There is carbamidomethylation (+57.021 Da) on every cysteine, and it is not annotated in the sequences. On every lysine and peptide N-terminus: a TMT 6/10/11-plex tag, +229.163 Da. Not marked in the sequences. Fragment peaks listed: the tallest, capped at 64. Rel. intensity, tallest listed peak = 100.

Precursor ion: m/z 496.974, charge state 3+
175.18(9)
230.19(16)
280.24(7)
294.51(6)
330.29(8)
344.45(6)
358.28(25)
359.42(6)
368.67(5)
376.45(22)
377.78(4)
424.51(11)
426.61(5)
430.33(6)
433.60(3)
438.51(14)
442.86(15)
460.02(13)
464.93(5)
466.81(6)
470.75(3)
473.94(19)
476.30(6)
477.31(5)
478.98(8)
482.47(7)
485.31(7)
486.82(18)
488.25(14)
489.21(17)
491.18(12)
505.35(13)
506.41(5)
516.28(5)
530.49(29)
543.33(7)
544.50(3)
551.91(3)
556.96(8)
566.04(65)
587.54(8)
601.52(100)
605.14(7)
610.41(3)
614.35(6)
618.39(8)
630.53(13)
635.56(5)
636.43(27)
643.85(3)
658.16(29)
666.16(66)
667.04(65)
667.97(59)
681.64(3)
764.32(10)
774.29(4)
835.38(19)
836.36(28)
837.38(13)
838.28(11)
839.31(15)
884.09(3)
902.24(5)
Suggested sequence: KQCALAALR - 0.99
PTMs: only the fixed ones
Chemical formula: C59[13C]8H119N17[15N]2O16S
Share of listed intensity explained: 35%
Backbone bonds with an ion: 8 of 8
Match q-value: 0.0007
Neutral mass: 1487.900 Da
Annotation: y1+ (175.18), b2++ (358.28), y4+ (430.33), b3++ (438.51), b4++ (473.94), precursor-H2O+++ (491.18), b5++ (530.49), y5+ (543.33), y5+ M+1 (544.50), b6++ (566.04), b1+ (587.54), b7++ (601.52), y6+ (614.35), b8++ (658.16), y7+ (774.29)

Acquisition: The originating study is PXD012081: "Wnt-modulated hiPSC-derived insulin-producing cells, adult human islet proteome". The sample was sourced from Homo sapiens. The proteins were cleaved with trypsin. Instrument = Orbitrap Fusion; fragmentation = CID. MS2 resolution: low (0.5 m/z tolerance).